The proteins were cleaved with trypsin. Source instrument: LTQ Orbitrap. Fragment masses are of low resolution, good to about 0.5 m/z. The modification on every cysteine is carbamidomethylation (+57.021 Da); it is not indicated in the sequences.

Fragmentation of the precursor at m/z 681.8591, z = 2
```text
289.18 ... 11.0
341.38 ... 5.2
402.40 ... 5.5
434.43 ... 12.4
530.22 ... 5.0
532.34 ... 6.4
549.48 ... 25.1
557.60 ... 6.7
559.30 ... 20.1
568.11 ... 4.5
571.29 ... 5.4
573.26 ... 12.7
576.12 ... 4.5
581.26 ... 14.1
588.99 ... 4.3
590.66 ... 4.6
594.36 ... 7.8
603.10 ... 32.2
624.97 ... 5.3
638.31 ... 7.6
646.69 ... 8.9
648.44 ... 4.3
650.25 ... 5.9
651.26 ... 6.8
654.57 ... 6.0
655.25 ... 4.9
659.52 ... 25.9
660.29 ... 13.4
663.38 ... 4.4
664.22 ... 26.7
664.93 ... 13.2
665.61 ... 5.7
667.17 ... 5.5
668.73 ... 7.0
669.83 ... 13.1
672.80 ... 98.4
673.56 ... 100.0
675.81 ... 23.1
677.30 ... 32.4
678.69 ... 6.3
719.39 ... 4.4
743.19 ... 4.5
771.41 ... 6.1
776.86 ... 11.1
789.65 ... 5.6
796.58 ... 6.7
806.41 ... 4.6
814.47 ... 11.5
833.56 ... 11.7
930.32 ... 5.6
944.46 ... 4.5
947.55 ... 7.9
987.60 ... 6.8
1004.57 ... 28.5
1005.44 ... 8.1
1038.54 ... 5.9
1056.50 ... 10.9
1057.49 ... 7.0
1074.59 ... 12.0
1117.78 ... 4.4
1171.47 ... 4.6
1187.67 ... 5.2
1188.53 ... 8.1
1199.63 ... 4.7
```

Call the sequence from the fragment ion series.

Precursor: m/z 681.8591; charge: 2+; neutral mass: 1361.704 Da.

y-ion ladder, read starting at the C-terminus, from H2O plus a proton (19.018):
y2 289.18: +270.16 = perhaps N + R (order unknown)
y3 402.40: +113.22 = L/I
y4 549.48: +147.08 = F
y5 677.30: +127.82 = K/Q
y(n) 833.56: +156.26 = perhaps R, or G + V (order unknown)
y(n) 947.55: +113.99 = N
y(n) 1004.57: +57.02 = G
y(n) 1117.78: +113.21 = L/I
Whole peptide (MH+) minus the last y ion: 244.93 = perhaps M + N (order unknown)

From a start of one proton (1.007), the b ions read from the N-terminal end:
b(n) 530.22: +529.21 = a gap of unknown composition
b(n) 814.47: +284.25 = perhaps F + H, or H + M(+15.99), or K/Q + R (order unknown)
b(n) 1074.59: +260.12 = perhaps E + M, or F + L/I, or L/I + M(+15.99), or P + Y (order unknown)
b(n) 1188.53: +113.94 = N
Whole peptide (MH+, less water) minus the last b ion: 156.17 = R

Together the steps give [244.93 Da]LGN[156.26 Da](K/Q)FLNR, with each open stretch written as its mass. L stands for leucine or isoleucine, which have the same mass.

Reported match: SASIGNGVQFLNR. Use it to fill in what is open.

Gap 244.93 -> SAS (245.101)
Gap 156.26 -> GV (156.090)
Peptide mass: 1361.705 Da (calculated).

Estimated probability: 99%
Labelled peaks:
- y2, 289.18
- b4-H2O, 341.38
- y3, 402.40
- b6, 530.22
- y4-NH3, 532.34
- y4, 549.48
- y10^2 or a7, 559.30
- y11^2, 603.10
- y5-H2O, 659.52
- p-H2O^2, 672.80
- y5, 677.30
- b9-H2O, 796.58
- b9, 814.47
- y7, 833.56
- b10-NH3, 944.46
- y8, 947.55
- y9-NH3, 987.60
- y9, 1004.57
- y9 isotope, 1005.44
- b11-H2O, 1056.50
- b11, 1074.59
- y10, 1117.78
- b12-NH3, 1171.47
- y11-NH3, 1187.67
- b12, 1188.53